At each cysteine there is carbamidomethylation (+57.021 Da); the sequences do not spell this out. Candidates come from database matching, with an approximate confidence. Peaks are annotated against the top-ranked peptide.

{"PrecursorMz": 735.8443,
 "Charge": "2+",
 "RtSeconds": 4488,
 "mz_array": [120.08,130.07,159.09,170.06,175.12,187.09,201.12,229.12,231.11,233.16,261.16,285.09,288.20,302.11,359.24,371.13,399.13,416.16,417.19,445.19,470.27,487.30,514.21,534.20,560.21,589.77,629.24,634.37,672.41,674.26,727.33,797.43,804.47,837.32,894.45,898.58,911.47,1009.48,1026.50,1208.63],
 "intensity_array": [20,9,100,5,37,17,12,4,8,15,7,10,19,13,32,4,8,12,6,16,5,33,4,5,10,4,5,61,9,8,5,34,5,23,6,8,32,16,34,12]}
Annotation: 175.12 (y1) | 288.20 (y2) | 359.24 (y3) | 487.30 (y4) | 634.37 (y5) | 797.43 (y6) | 911.47 (y7) | 1026.50 (y8) | 445.19 (b3) | 560.21 (b4) | 674.26 (b5) | 837.32 (b6) | 470.27 (y4-NH3) | 894.45 (y7-NH3) | 1009.48 (y8-NH3) | 231.11 (a2) | 417.19 (a3) | 727.33 (precursor-NH3++) | 302.11 (int WD) | 416.16 (int WDN) | 120.08 (immonium F) | 159.09 (immonium W)
Matches:
1. (pyro)-QFWDNYFQALR, near certain, 99%
Calculated mass: 1469.6728 Da | Precursor error: +0.8 ppm | Matched intensity: 79% | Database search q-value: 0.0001 | Protein: Phasin PhaP (phaP, P73545) | Protein's organism: Synechocystis sp. | Residues whose order the peaks leave open: Q1-W3

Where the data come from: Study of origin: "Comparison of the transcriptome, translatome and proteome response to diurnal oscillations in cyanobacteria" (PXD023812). Organism of origin: Synechocystis sp. PCC 6803 substr. GT-I. The digest was prepared with trypsin. Tandem mass spectra were obtained on Q Exactive HF by means of HCD fragmentation.